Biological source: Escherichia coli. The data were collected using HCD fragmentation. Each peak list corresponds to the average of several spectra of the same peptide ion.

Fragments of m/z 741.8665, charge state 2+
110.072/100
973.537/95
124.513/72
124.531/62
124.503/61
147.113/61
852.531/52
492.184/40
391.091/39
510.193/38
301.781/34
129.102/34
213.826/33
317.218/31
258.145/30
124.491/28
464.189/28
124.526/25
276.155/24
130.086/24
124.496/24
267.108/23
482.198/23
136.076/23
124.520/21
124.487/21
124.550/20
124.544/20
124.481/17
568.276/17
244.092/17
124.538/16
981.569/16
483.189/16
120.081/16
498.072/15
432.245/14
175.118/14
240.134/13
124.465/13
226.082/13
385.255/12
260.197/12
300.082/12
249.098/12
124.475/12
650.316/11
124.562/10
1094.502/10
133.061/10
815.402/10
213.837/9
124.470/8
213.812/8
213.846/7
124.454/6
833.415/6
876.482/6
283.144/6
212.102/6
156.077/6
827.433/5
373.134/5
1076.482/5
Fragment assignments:
- 110.072: Imm-H
- 973.537: y8
- 147.113: y1
- 492.184: b4-18
- 510.193: b4
- 129.102: y1-18
- 258.145: y2-18
- 276.155: y2
- 130.086: y1-17
- 482.198: a4
- 244.092: b2
- 226.082: b2-18
- 650.316: y5
- 815.402: b7-18
- 833.415: b7
- 876.482: y7
- 373.134: b3
- 1076.482: b9-18
Assignment: ENEHPLLC[Carbamidomethyl]TLEK
Estimated probability: 99%
Could also be: none found
Modifications: carbamidomethylation on C8; Molecular formula: C63H103N17O22S; Monoisotopic mass: 1481.7184 Da; Explained intensity: 37%; Protein: ATP-dependent Clp protease adapter protein ClpS (clpS, P0A8Q6); Organism: Escherichia coli